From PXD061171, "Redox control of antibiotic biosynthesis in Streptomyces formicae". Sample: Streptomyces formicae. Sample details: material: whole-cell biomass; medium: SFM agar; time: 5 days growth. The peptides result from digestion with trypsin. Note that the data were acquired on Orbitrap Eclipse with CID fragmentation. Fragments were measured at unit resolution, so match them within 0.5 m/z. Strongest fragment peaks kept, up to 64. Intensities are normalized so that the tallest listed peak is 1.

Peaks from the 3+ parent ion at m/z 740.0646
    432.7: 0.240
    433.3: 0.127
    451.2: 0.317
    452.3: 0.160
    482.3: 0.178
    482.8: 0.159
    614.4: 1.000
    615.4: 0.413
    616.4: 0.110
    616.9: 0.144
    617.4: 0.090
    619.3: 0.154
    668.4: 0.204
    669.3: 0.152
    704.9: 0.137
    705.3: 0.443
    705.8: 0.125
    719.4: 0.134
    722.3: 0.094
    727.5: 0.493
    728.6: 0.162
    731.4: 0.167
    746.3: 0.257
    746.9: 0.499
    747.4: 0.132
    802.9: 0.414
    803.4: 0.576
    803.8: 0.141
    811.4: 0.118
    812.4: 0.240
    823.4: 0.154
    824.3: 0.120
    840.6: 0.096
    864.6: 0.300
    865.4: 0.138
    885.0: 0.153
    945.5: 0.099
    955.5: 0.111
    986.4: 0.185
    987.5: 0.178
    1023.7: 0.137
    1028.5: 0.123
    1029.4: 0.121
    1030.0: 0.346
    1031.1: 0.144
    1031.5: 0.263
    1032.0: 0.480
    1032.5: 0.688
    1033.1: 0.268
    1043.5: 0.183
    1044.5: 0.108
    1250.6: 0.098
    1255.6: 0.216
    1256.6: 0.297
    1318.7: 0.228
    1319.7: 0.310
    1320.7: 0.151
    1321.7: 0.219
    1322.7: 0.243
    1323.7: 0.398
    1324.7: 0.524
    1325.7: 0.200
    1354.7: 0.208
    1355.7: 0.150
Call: [+304.2071]-GTSSWYGPDVHIYK[+304.2071]
Match confidence: 99%
PTMs: a TMTpro tag on the N-terminus and a TMTpro tag on K14 | Theoretical neutral mass: 2217.1715 Da | Mass error: +0.2 ppm | From protein: Ig-like domain repeat protein (KY5_3740, A0A291QB17) | Protein positions: 277-290 | Order taken from the database: G1-W5, P8-D9
Assigned peaks: 614.4 y2; 803.4 b12^2; 746.9 b11^2; 727.5 y3; 615.4 y2 13C; 451.2 y1; 864.6 y4; 432.7 y4^2; 1255.6 b9; 1354.7 b10; 986.4 b6; 1043.5 b7; 482.3 y5^2; 728.6 y3 13C; 823.4 b5; 619.3 b4-18 or b9-18^2; 1355.7 b10 13C; 616.9 y8^2; 865.4 y4 13C; 1044.5 b7 13C